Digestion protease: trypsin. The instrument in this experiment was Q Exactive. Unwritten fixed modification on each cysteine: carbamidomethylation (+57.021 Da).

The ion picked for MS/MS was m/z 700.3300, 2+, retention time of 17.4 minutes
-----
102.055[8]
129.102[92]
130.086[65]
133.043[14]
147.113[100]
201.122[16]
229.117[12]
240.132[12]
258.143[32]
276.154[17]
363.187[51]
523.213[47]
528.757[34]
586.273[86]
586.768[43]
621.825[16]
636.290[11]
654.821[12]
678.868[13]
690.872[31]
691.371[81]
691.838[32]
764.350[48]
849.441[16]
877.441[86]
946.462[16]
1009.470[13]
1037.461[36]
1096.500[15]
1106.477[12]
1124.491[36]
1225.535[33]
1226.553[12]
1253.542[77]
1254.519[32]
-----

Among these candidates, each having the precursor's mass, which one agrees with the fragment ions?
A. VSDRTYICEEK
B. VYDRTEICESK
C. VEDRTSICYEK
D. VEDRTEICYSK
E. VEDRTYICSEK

The answer is E. Totals of matched b and y ions: 4 for A, 8 for B, 7 for C, 5 for D and 13 for E.

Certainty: confident, 99%
Assignments: 102.055 immonium E, 129.102 y1-H2O, 130.086 y1-NH3, 133.043 immonium C(cam), 147.113 y1, 201.122 a2, 229.117 b2, 258.143 y2-H2O, 276.154 y2, 363.187 y3, 523.213 y4, 528.757 y8 2+, 586.273 y9 2+, 636.290 y5, 764.350 b6, 849.441 a7, 877.441 b7, 1009.470 a8, 1037.461 b8, 1096.500 a9, 1106.477 b9-H2O, 1124.491 b9, 1253.542 b10